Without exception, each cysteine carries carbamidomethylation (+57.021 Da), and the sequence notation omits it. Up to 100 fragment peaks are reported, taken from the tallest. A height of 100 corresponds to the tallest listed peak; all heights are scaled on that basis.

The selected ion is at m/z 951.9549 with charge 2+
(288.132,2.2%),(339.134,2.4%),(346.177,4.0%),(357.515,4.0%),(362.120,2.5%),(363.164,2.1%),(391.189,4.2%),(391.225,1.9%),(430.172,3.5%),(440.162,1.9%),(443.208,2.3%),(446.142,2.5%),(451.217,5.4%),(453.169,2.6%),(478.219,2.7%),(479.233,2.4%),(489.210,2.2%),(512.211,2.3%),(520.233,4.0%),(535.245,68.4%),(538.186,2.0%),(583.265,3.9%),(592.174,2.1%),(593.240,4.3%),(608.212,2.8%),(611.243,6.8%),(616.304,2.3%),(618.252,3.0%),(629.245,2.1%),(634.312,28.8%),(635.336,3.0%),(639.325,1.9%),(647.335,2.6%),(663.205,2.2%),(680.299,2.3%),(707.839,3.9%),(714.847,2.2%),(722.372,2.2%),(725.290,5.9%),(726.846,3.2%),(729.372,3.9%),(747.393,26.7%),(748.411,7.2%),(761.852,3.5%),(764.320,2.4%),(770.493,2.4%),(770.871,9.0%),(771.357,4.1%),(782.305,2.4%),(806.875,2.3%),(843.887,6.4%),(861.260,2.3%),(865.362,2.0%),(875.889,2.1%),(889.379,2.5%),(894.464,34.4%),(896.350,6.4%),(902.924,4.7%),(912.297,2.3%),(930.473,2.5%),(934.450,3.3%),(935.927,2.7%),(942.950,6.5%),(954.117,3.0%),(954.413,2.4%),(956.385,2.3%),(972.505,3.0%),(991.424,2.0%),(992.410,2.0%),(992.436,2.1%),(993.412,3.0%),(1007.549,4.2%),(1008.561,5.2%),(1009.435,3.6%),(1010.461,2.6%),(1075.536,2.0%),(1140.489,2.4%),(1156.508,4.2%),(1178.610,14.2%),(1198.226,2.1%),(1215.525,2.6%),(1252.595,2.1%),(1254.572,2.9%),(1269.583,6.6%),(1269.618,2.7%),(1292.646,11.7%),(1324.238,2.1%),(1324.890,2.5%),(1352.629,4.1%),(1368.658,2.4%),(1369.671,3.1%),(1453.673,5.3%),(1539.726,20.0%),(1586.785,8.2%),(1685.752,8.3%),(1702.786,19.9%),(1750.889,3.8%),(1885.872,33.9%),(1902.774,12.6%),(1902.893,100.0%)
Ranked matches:
#1 VTYSCNGNLFLVGSSER - high
Modifications: only the fixed ones; Elemental formula: C81H127N23O28S; Monoisotopic mass: 1901.8942 Da; Precursor error: +0.6 ppm; Matched intensity: 64%; Bond coverage: 13 of 16; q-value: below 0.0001; Protein: C3/C5 convertase (LOC116064868, A0A8C9YEC5); Protein positions: 177-193
Assigned peaks: {"391.189": "y3+", "478.219": "y4+", "535.245": "y5+", "634.312": "y6+", "747.393": "y7+", "894.464": "y8+", "1007.549": "y9+", "1178.610": "y11+", "1292.646": "y12+", "726.846": "y13++", "1539.726": "y14+", "1702.786": "y15+", "451.217": "b4+", "611.243": "b5+", "725.290": "b6+", "782.305": "b7+", "896.350": "b8+", "1009.435": "b9+", "1156.508": "b10+", "1269.583": "b11+", "1368.658": "b12+", "616.304": "y6-H2O+", "761.852": "y14-NH3++", "1685.752": "y15-NH3+", "346.177": "b3-H2O+", "593.240": "b5-H2O+", "991.424": "b9-H2O+", "992.410": "b9-NH3+", "942.950": "prec-H2O++", "1902.893": "prec+", "446.142": "int CNGN", "992.436": "b9-H2O+ 13C", "1008.561": "y9+ 13C", "1369.671": "b12+ 13C"}

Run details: Enzyme: trypsin. Instrument used: timsTOF Pro.